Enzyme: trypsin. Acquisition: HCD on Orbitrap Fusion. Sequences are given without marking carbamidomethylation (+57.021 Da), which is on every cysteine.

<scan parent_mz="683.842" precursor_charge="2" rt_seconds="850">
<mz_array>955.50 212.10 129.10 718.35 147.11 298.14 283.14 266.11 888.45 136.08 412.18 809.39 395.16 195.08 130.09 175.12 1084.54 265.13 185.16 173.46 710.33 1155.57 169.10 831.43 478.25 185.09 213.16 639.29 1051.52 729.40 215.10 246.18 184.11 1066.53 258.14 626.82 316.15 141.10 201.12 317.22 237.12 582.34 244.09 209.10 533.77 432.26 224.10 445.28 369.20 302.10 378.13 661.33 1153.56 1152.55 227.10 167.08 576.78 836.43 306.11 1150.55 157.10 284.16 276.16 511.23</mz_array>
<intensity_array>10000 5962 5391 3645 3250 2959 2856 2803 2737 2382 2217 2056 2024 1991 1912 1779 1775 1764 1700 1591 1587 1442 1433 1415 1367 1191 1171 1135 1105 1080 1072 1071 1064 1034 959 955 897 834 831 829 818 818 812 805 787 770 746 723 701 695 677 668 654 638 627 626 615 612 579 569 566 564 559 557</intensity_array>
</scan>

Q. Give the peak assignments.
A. 147.11 = y1, 246.18 = y2, 317.22 = y3, 445.28 = y4, 582.34 = y5, 729.40 = y6, 955.50 = y8, 478.25 = y8²⁺, 1084.54 = y9, 1155.57 = y10, 626.82 = y11²⁺, 212.10 = b2, 283.14 = b3, 412.18 = b4, 129.10 = y1-H2O, 130.09 = y1-NH3, 1066.53 = y9-H2O, 533.77 = y9-H2O²⁺, 195.08 = b2-NH3, 265.13 = b3-H2O, 266.11 = b3-NH3, 395.16 = b4-NH3, 184.11 = a2, 141.10 = internal PA-CO, 169.10 = internal PA, 227.10 = internal EP, 298.14 = internal PAE, 511.23 = internal PEFH, 639.29 = internal PEFHQ, 710.33 = internal PEFHQA

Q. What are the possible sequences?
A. NPAEPEFHQAVK
Confidence: firm, 99%
Lower-ranked matches: -

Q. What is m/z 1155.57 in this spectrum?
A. Ion y10 is the peak at m/z 1155.57: the last 10 residues (AEPEFHQAVK), charge 1+.

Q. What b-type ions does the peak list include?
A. b2, b3 and b4.

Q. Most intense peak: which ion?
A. m/z 955.50 is assigned as y8, that is, the last 8 residues (PEFHQAVK), charge 1+.

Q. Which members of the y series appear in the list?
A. y1, y2, y3, y4, y5, y6, y8, y9, y10 and y11.